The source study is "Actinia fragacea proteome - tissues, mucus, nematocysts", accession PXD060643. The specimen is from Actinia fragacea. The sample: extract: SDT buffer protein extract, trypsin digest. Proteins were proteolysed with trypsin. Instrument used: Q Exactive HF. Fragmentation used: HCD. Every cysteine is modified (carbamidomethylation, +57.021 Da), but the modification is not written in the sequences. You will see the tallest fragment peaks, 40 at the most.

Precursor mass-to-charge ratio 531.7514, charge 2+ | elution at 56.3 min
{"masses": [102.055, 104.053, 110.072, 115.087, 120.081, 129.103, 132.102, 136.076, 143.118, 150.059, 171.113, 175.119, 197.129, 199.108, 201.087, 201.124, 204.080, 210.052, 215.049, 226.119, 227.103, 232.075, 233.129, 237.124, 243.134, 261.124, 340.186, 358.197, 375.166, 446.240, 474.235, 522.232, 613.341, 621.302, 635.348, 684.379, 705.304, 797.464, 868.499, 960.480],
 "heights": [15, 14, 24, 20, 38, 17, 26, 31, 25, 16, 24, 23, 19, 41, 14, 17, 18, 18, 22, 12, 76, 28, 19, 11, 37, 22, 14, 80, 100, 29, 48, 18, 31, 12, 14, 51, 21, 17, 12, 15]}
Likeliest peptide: ACPYNVPEL
Estimated confidence: 0.45
Precursor neutral mass: 1061.488 Da
Peak labels:
ion	m/z
y1	132.10
y3	358.20
b2	232.08
b6	705.30
y2-H2O	243.13
y3-H2O	340.19
a2	204.08
internal-PYN	375.17
internal-PYNV	474.24
imm(E)	102.06
imm(Y)	136.08